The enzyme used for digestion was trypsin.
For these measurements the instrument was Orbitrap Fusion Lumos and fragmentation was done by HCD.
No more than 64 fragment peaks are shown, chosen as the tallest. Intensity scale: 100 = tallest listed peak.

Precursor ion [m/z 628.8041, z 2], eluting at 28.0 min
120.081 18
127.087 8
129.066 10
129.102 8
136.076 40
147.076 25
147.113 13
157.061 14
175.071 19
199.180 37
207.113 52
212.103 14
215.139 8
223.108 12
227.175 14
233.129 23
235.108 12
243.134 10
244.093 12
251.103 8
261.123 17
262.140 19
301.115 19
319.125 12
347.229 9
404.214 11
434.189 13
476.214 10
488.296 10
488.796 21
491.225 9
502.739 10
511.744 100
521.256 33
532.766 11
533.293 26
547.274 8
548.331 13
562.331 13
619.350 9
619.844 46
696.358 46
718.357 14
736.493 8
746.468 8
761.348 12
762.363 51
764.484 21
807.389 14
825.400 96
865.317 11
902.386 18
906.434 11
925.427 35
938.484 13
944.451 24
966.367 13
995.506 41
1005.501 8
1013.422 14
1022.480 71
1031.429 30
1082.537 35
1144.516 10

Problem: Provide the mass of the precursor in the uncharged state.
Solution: Multiplying (m/z − 1.00728) by 2 gives a neutral mass of 1255.594 Da.

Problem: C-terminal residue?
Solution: Lysine, K.

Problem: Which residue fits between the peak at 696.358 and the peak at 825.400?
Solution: Delta = 129.042; match: glutamate (E) (residue mass 129.043).

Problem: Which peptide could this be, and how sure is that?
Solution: SSSGIEYGESLK [0.99]

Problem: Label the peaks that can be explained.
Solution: y1-H2O = 129.102, immonium Y = 136.076, a2 = 147.076, y1 = 147.113, b2-H2O = 157.061, b2 = 175.071, b3-H2O = 244.093, b4-H2O = 301.115, b4 = 319.125, y3 = 347.229, y10-H2O²⁺ = 532.766, y5 = 533.293, y6 = 696.358, y7-H2O = 807.389, y7 = 825.400, y8 = 938.484, y9 = 995.506, y10 = 1082.537